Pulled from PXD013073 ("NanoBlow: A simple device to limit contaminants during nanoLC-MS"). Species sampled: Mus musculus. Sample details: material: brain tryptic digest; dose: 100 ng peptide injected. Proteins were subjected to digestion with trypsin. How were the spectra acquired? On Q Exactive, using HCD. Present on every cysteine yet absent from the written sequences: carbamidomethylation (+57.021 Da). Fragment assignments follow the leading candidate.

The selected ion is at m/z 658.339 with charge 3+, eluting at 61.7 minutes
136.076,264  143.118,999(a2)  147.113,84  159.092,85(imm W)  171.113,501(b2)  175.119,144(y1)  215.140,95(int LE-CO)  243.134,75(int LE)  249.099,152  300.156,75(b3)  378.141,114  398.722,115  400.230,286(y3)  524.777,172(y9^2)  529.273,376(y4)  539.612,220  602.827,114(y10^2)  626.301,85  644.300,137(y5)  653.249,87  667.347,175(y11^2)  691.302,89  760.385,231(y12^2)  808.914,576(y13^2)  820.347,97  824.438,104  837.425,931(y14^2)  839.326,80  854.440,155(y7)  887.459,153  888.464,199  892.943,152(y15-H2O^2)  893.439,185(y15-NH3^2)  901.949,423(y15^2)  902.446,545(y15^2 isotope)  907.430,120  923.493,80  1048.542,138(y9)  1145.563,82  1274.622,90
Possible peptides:
1) GLEGPWERPPPLDEPQR 99%
PTMs: none
Chemical formula: C88H133N25O27
Monoisotopic mass: 1971.9803 Da
Share of listed intensity explained: 75%
Backbone bonds with an ion: 12 of 16
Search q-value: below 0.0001
Protein match: Protein phosphatase 1 regulatory subunit 1B (Ppp1r1b, Q60829)
Residues: 151-167
Residues whose order the peaks leave open: G1-L2, P11-L12, P15-Q16